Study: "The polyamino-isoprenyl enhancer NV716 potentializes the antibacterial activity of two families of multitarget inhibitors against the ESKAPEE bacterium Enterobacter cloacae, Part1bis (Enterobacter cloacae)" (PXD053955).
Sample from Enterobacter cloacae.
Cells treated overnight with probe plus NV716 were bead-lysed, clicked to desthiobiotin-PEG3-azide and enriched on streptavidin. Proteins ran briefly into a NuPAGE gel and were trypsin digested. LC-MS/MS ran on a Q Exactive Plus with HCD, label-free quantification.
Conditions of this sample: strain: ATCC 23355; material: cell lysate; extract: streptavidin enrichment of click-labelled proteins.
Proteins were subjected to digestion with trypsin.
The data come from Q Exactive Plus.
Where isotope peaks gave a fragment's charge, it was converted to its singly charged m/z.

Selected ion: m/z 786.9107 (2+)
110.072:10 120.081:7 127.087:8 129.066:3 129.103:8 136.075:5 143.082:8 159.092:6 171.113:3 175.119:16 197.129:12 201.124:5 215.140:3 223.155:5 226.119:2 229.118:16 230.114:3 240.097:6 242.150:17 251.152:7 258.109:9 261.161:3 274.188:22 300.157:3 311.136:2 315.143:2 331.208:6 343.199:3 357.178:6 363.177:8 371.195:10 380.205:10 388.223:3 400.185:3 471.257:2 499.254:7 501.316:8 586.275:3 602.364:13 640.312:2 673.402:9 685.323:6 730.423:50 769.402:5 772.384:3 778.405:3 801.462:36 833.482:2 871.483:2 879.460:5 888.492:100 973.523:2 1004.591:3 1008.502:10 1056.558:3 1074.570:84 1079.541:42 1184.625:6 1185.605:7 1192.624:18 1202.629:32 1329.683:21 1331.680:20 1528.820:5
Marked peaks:
ion	m/z
y1 +R	175.119
y2 +V	274.188
y3 +G	331.208
y5 +GL	501.316
y6 +T	602.364
y7 +A	673.402
y8 +G	730.423
y9 +A	801.462
y10 +S	888.492
y11 +W	1074.570
y12 +Q	1202.629
y13 +E	1331.680
b2 +AA	143.082
b3 +V	242.150
b4 +E	371.195
b5 +Q	499.254
y11-H2O	1056.558
y12-H2O	1184.625
y12-NH3	1185.605
a4	343.199
a5	471.257
p-NH3++	778.405
internal AG	129.066
internal AV	171.113
internal VE-CO	201.124
internal VE	229.118
internal GAT	230.114
internal EQ-H2O	240.097
internal EQ	258.109
internal AVE	300.157
internal QW	315.143
internal VEQ	357.178
Imm-W	159.092
Interpretation: AAVEQWSAGATGLGVR
Probability correct: 99%
Theoretical neutral mass: 1571.8056 Da | Error: +0.8 ppm | Explained intensity: 70% | Bonds covered: 13 of 15 | Observed mass: 1571.807 Da | Stretches of unproven order: G12-L13